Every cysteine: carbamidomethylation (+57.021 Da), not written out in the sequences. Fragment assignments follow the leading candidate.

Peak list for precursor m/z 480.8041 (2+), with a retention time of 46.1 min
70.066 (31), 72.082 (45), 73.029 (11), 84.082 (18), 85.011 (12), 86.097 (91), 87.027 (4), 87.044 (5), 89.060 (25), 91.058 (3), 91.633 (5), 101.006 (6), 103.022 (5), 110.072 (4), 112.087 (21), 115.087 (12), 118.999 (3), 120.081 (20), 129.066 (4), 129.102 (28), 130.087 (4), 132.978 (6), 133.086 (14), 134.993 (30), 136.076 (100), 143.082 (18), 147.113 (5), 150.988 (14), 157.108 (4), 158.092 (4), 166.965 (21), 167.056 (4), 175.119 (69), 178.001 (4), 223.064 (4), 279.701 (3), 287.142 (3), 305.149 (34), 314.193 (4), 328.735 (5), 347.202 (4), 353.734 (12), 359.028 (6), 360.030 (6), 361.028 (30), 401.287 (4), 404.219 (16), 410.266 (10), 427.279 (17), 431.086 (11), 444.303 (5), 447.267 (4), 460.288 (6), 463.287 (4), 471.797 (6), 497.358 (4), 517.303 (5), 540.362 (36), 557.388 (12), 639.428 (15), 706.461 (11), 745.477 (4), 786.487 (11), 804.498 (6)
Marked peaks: 175.119 y1 +R | 444.303 y3 +LR | 557.388 y4 +L | 328.735 y5++ +V | 410.266 y6++ +Y | 305.149 b2 +(+27.99)-IY | 404.219 b3 +V | 517.303 b4 +L | 786.487 b6 +LR | 157.108 y1-H2O | 158.092 y1-NH3 | 314.193 y2-NH3 | 427.279 y3-NH3 | 540.362 y4-NH3 | 639.428 y5-NH3 | 287.142 b2-H2O | 471.797 prec-H2O++ | 72.082 immonium V | 86.097 immonium L/I | 112.087 immonium R-NH3 | 136.076 immonium Y
Best candidate: (+27.99)-IYVLLRR (confidence 85%); something unlisted (confidence 15%)
PTMs: formylation on the N-terminus
Elemental formula: C45H77N13O10
Mass error: +2.1 ppm
Bonds covered: 5 of 6
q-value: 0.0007
Measured neutral mass: 959.594 Da

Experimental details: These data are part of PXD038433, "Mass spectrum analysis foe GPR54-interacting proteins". The biological material was derived from Mus musculus. The sample: strain: RAW264.7; material: macrophage cell line whole-cell lysate; time: 20 minutes; extract: anti-Gpr54 immunoprecipitation, on-bead tryptic digest. Digest: trypsin. Data were collected with HCD fragmentation on Q Exactive.